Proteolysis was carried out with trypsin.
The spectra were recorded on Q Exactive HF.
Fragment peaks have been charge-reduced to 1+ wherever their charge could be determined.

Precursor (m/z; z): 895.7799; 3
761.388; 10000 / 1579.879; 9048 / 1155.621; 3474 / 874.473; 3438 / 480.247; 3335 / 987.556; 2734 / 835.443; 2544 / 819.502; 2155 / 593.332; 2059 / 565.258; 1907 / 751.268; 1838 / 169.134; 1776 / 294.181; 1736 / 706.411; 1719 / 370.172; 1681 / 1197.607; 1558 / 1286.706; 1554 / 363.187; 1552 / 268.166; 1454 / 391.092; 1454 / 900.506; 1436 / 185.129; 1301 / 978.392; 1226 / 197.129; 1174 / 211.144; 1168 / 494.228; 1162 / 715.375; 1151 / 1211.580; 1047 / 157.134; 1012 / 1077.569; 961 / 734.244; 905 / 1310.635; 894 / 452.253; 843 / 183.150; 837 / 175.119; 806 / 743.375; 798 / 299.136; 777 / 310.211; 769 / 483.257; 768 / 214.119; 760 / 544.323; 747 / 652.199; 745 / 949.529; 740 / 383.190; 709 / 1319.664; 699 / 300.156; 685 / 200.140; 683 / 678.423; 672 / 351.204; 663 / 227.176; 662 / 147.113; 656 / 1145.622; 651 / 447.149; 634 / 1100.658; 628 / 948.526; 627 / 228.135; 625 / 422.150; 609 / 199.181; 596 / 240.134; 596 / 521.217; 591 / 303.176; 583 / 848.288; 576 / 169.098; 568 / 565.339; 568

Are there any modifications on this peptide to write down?
Yes, this peptide carries carbamidomethylation on C3.

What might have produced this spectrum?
{"DDC[+57.0215]FNVNIQPPVGELLLPVAMSEK": 0.99}

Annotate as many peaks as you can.
y1: 147.11
y3: 363.19
y4: 494.23
y7: 761.39
y8: 874.47
y9: 987.56
y12: 1286.71
y15: 1579.88
b3: 391.09
b5: 652.20
b6: 751.27
b8: 978.39
y7-H2O: 743.38
b6-NH3: 734.24
b7-NH3: 848.29
int(PV-CO): 169.13
int(LP-CO): 183.15
int(PV): 197.13
int(LL-CO): 199.18
int(NI-CO): 200.14
int(LP): 211.14
int(NV): 214.12
int(LL): 227.18
int(NI): 228.14
int(PVA): 268.17
int(PPV): 294.18
int(GEL): 300.16
int(LPV): 310.21
int(PPVG): 351.20
int(PVGE): 383.19
int(C[+57.0215]FN): 422.15
int(PPVGE): 480.25
int(C[+57.0215]FNV): 521.22
int(PPVGEL): 593.33

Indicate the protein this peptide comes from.
AP-3 complex subunit beta (Ap3b1, G3H316), residues 965 to 988.

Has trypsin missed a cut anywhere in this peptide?
No missed cleavages.